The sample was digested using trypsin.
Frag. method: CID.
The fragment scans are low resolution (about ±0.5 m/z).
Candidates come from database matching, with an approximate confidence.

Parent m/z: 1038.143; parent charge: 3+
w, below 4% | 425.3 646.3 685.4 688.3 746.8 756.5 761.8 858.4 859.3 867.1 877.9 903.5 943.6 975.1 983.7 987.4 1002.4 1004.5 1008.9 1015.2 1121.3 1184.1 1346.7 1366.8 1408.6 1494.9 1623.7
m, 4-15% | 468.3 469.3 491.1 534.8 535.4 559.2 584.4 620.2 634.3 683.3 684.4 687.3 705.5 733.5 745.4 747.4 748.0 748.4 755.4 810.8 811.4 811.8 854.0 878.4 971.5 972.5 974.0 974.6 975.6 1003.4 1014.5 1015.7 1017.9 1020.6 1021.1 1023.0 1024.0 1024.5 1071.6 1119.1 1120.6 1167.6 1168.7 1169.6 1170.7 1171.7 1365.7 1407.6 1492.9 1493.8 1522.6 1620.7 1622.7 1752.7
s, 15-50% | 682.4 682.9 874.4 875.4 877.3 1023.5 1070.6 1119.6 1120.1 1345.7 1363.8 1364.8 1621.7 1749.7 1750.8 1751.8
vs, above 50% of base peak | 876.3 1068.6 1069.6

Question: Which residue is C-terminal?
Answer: R (arginine).

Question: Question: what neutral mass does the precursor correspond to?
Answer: 3111.407 Da, i.e. (m/z − 1.00728) × 3.

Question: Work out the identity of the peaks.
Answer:
y4: 468.3
y7: 755.4
y9: 971.5
y10: 1068.6
y10 2+: 534.8
y11: 1167.6
y11 2+: 584.4
y13: 1363.8
y14: 1492.9
y21 2+: 1119.1
b4: 491.1
b5: 620.2
b7: 876.3
b12: 1407.6
b14: 1620.7
b14 2+: 810.8
b15: 1749.7
b18 2+: 1023.0
y13-H2O: 1345.7
b7-H2O: 858.4
b21-H2O 2+: 1170.7
y7 iso1: 756.5
b7 iso1: 877.3
y11 iso1: 1168.7
b12 iso1: 1408.6

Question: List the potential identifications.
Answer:
1. [Acetyl]-M[Oxidation]DGEEQQPPHEANVEPVVPSEASEPVPR	0.99

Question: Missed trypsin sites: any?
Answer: Count: 0.

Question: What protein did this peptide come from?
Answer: TraB domain-containing protein (TRABD, Q9H4I3), residues 1 to 28.